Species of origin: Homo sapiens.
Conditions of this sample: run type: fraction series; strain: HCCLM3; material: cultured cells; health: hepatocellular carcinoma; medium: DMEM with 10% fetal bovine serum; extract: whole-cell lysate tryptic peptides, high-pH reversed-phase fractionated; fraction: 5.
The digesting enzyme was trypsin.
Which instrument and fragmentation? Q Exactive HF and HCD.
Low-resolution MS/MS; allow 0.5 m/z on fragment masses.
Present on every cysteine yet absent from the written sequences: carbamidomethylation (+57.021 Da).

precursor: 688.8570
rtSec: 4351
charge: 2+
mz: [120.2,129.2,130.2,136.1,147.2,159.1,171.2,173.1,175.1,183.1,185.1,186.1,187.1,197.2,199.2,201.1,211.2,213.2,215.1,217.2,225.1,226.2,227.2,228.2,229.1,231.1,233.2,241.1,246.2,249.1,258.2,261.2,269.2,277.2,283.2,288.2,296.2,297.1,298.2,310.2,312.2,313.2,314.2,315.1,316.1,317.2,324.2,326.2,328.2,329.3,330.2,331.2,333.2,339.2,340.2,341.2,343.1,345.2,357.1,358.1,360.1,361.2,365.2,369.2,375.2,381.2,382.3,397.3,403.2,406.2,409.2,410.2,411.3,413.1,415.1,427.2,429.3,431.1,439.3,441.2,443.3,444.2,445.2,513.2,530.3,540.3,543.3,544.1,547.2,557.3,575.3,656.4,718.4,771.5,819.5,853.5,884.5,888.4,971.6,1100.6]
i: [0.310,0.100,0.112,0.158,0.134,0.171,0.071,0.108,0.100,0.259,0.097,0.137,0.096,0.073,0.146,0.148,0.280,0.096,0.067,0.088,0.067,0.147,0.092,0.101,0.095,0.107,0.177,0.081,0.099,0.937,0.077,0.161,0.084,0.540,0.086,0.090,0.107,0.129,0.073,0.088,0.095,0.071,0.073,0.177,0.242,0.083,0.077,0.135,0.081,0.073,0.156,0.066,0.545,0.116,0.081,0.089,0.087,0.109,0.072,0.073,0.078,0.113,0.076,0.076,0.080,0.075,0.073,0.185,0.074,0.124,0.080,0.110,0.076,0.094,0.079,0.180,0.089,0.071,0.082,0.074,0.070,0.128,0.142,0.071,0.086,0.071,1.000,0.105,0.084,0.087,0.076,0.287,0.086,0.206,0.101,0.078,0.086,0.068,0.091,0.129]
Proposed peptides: {"FEESLDLPLWK": "firm, 99%"}
Mods: none; Formula: C66H97N13O19; Monoisotopic mass: 1375.7024 Da; Intensity explained: 32%; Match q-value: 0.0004; Protein: Protein mono-ADP-ribosyltransferase PARP14 (PARP14, Q460N5); Taxon: Homo sapiens; Peptide ends: one end was not made by the enzyme; Residues whose order the peaks leave open: F1-E2, P8-L9
What each peak is:
y_1: 147.2
imm W: 159.1
a_2: 249.1
b_2: 277.2
y_2: 333.2
b_3: 406.2
y_3-NH3: 429.3
y_4: 543.3
y_5: 656.4
y_6: 771.5
y_7: 884.5
y_8: 971.6
y_9: 1100.6